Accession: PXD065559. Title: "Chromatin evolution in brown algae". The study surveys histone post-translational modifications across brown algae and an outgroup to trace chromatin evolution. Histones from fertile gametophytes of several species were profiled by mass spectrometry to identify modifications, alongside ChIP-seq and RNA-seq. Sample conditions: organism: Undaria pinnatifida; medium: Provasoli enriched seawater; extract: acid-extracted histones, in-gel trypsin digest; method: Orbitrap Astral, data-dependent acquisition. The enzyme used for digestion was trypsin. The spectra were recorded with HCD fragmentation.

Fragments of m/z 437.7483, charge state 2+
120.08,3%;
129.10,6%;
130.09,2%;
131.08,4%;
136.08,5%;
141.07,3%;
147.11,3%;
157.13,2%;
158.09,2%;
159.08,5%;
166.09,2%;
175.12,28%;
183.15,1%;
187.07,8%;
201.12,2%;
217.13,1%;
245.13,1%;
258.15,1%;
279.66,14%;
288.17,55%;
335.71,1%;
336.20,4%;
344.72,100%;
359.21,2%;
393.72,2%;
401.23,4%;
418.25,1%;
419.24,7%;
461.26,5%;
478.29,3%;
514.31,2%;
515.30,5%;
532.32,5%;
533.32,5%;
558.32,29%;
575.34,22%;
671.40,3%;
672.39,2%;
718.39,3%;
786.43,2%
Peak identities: y1 175.12 | y3 478.29 | y4 575.34 | y4++ 288.17 | y5++ 344.72 | b2 187.07 | y1-NH3 158.09 | y3-NH3 461.26 | y4-NH3 558.32 | y4-NH3++ 279.66 | y5-NH3 671.40 | y5-NH3++ 336.20 | y6-NH3 786.43 | y6-NH3++ 393.72 | a2 159.08 | internal PF-CO 217.13 | internal PF 245.13 | internal PFR 401.23 | internal IPFR 514.31 | imm(F) 120.08
Leading candidate: ADIPFRR [85%]
Theoretical neutral mass: 873.4821 Da; Precursor mass error: -0.0 ppm; Explained intensity: 83%; Cleavages seen: 4 of 6; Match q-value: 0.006; Order not shown by the fragments: A1-D2, F5-R6